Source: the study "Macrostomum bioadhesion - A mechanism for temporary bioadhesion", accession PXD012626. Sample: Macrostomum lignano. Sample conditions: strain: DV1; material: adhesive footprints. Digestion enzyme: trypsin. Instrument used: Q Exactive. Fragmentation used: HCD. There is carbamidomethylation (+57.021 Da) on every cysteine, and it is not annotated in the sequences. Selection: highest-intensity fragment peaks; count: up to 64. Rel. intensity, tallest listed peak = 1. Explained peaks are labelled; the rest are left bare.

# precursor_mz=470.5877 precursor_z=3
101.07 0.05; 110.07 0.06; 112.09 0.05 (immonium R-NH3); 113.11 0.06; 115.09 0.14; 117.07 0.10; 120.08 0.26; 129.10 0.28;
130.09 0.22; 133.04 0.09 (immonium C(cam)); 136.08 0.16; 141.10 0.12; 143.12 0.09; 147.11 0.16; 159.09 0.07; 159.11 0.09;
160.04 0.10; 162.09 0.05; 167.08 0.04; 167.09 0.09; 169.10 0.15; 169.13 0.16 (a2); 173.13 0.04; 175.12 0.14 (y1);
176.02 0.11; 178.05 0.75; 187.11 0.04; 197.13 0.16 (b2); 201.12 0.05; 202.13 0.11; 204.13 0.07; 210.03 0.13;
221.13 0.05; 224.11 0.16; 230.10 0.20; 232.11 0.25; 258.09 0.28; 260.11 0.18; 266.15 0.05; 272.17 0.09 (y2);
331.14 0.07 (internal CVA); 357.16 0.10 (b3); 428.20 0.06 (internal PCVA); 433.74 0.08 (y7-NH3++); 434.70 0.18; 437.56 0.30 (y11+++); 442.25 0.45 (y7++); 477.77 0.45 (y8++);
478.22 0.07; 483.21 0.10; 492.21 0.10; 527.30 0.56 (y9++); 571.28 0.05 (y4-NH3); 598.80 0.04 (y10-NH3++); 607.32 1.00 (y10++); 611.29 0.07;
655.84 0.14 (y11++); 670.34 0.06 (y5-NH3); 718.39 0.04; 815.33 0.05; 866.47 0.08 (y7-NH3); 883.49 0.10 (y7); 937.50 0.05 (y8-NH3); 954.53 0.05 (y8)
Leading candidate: VPCVAPVVCRPR (confident)
Mods: only the fixed ones; Calculated monoisotopic mass: 1408.7431 Da; Error: -1.3 ppm; Backbone bonds with an ion: 7 of 11